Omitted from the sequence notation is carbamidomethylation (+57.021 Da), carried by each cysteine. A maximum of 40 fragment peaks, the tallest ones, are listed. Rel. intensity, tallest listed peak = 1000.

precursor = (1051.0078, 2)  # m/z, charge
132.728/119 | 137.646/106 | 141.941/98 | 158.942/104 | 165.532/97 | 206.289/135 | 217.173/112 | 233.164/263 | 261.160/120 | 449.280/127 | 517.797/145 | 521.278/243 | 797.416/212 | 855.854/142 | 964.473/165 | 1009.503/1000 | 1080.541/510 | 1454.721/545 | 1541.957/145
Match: FINSGQTCIAPDYILCTK
Chance of being right: 90%
Modified residues: only the fixed ones
Elemental formula: C92H145N23O29S2
Mass error: -0.5 ppm
Bonds covered: 5 of 17
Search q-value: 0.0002
Source protein: Aldehyde dehydrogenase, dimeric NADP-preferring isoform X1 (LOC113503383, A0A7E5WL91)
Residues: 298-315
Taxon: Trichoplusia ni
Precursor neutral mass: 2100.001 Da
Residues whose order the peaks leave open: F1-I2, N3-I9, P11-D12, Y13-I14, L15-K18
Fragment matches:
* 233.164 = a2
* 261.160 = b2
* 521.278 = y4
* 797.416 = y6
* 1009.503 = y8
* 1080.541 = y9

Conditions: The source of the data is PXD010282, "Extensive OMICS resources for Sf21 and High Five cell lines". Species in the dataset: Spodoptera frugiperda and Trichoplusia ni. The sample: strain: High Five; material: cells; extract: tryptic peptides, high pH reversed-phase prefractionated; method: MaxQuant Andromeda peak list, HCD FTMS. The proteins were cleaved with trypsin. Peaks come from MaxQuant's processed lists, in which most multiply charged fragments are given as 1+.